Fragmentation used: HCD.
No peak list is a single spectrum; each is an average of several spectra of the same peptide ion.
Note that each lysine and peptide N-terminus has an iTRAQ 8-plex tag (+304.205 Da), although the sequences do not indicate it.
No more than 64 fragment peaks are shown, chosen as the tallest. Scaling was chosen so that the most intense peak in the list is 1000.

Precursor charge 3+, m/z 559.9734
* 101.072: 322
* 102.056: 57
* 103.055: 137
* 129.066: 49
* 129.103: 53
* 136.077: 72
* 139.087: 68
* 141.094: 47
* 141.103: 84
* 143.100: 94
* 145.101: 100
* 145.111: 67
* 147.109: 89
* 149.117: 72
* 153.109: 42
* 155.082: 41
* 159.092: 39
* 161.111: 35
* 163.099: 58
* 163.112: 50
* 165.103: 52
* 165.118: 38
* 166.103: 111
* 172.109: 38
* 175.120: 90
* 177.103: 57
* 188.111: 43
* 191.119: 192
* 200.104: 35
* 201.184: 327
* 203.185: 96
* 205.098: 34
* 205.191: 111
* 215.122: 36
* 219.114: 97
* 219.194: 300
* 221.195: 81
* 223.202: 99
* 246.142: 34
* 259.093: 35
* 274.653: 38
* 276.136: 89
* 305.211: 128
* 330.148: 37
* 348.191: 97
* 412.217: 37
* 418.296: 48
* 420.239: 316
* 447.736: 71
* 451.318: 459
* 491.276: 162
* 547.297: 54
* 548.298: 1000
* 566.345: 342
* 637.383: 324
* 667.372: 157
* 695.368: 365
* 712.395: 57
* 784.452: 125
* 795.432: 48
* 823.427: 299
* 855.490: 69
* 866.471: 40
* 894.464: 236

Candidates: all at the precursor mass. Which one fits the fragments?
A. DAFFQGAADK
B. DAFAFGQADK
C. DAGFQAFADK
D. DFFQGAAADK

Best fit: C

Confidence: confident
Annotated peaks:
| m/z | ion |
|---|---|
| 548.298 | b3 |
| 451.318 | y1 |
| 695.368 | b4 |
| 566.345 | y2 |
| 637.383 | y3 |
| 101.072 | immonium Q |
| 420.239 | b1 |
| 823.427 | b5 |
| 894.464 | b6 |
| 191.119 | int. AF-CO |
| 491.276 | b2 |
| 667.372 | a4 |
| 305.211 | tag ion |
| 784.452 | y4 |
| 219.114 | int. AF |
| 276.136 | int. FQ |
| 855.490 | y5 |
| 177.103 | int. GF-CO |
| 129.066 | int. AG |
| 795.432 | a5 |
| 866.471 | a6 |
| 172.109 | int. QA-CO |
| 200.104 | int. QA |
| 205.098 | int. GF |